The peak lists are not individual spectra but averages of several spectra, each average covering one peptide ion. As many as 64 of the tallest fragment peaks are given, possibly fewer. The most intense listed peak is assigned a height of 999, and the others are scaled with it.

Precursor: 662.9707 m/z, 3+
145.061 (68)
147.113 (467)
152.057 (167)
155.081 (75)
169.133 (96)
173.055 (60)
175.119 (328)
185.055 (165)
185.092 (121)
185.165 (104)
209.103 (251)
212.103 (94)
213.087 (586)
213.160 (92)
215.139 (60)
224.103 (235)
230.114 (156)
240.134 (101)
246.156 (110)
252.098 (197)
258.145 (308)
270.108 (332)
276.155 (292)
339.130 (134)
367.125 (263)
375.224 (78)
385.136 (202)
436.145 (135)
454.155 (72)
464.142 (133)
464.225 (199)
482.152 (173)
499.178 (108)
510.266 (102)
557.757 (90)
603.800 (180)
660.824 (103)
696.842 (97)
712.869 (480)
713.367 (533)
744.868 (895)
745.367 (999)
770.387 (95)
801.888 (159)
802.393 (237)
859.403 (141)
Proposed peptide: DGPDNPANGPRPM[+15.9949]YNVEK - 99%
PTMs: oxidation on M13
Chemical formula: C83H127N25O30S
Matched intensity: 62%
Bonds covered: 9 of 17
Order taken from the database: D1-G2, P6-A7, G9-N15
Assignments: 745.367 [y13++ 13C]; 744.868 [y13++]; 713.367 [y13-CH4SO++ 13C]; 712.869 [y13-CH4SO++]; 147.113 [y1]; 270.108 [b3]; 258.145 [y2-H2O]; 276.155 [y2]; 367.125 [b4-H2O]; 802.393 [y14++ 13C]; 385.136 [b4]; 252.098 [b3-H2O]; 603.800 [y10++]; 482.152 [b5-NH3]; 801.888 [y14++]; 859.403 [y15++]; 499.178 [b5]; 660.824 [y11++]; 375.224 [y3]; 145.061 [a2]; 173.055 [b2]

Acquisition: Species of origin: Escherichia coli. Fragmentation technique: HCD.